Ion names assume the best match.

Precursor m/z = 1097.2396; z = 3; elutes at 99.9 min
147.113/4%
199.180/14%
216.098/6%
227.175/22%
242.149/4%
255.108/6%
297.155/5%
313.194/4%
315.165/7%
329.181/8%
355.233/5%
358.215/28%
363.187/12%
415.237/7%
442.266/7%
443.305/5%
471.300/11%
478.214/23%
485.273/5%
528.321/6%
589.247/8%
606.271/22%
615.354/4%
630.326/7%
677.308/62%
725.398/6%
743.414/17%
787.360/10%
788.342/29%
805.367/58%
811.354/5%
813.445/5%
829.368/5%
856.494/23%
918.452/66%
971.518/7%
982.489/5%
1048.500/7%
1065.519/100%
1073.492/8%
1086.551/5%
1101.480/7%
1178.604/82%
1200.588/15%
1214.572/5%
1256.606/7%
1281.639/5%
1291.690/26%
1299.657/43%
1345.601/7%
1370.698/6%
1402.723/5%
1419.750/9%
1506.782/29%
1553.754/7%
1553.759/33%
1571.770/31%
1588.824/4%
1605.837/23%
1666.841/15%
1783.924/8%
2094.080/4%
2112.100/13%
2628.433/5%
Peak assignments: {"y1 +K": 147.11, "y3 +SE": 363.19, "y4 +D": 478.21, "y5 +Q": 606.27, "y6 +A": 677.31, "y7 +Q": 805.37, "y8 +L": 918.45, "y9 +F": 1065.52, "y10 +L": 1178.60, "y11 +L": 1291.69, "y12 +Q": 1419.75, "y13 +S": 1506.78, "y14 +V": 1605.84, "b2 +II": 227.18, "b3 +M": 358.22, "b4 +L": 471.30, "b5 +G": 528.32, "b6 +S": 615.35, "b7 +Q": 743.41, "b8 +I": 856.49, "b9 +D": 971.52, "b10 +D": 1086.55, "b11 +N": 1200.59, "b12 +V": 1299.66, "b13 +A": 1370.70, "b15 +NS": 1571.77, "b17 +IV": 1783.92, "b20 +SQL": 2112.10, "y5-NH3": 589.25, "y7-H2O": 787.36, "y7-NH3": 788.34, "y9-NH3": 1048.50, "y12-NH3": 1402.72, "b7-H2O": 725.40, "b12-H2O": 1281.64, "b15-H2O": 1553.76, "b16-H2O": 1666.84, "b20-H2O": 2094.08, "a2": 199.18, "a4": 443.31, "int. SQ": 216.10, "int. QI": 242.15, "int. NSI-H2O": 297.16, "int. NSI": 315.17, "int. SQI": 329.18, "int. QLL": 355.23, "int. IMLG": 415.24, "int. SQLL": 442.27}
Interpretation: IIMLGSQIDDNVANSIVSQLLFLQAQDSEK
Confidence: 0.99
PTMs: none | Calculated mass: 3288.6912 Da | Backbone bonds with an ion: 26 of 29 | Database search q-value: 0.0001 | Taxon: Staphylococcus aureus | Neutral mass: 3288.697 Da

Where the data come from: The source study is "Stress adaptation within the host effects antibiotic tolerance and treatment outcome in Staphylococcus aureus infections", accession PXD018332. The biological material was derived from Staphylococcus aureus. The sample: extract: insoluble protein fraction, trypsin digest. The protease used was trypsin. For these measurements the instrument was Q Exactive.